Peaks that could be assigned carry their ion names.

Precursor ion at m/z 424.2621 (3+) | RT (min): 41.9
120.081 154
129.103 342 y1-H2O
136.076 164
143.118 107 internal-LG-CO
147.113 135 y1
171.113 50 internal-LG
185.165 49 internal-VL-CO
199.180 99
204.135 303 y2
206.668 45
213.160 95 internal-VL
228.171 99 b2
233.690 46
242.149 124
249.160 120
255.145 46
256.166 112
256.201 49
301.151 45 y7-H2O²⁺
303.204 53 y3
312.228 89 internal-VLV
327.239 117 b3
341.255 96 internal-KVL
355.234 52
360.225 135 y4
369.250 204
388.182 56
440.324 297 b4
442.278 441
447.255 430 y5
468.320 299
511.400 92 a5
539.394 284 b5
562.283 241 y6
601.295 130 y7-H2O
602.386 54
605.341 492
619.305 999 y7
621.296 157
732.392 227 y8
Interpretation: VKVLVLGDSGVGK, 0.99
Modified residues: none; Chemical formula: C57H103N15O17; Calculated monoisotopic mass: 1269.7656 Da; Intensity explained: 62%; Bond coverage: 11 of 12; Protein match: Rab-like protein 3 (RABL3, Q5HYI8); Protein positions: 7-19; Species: Homo sapiens; Neutral mass: 1269.764 Da

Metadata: The sample derives from Homo sapiens. Digestion was done with trypsin. The data were collected using HCD fragmentation.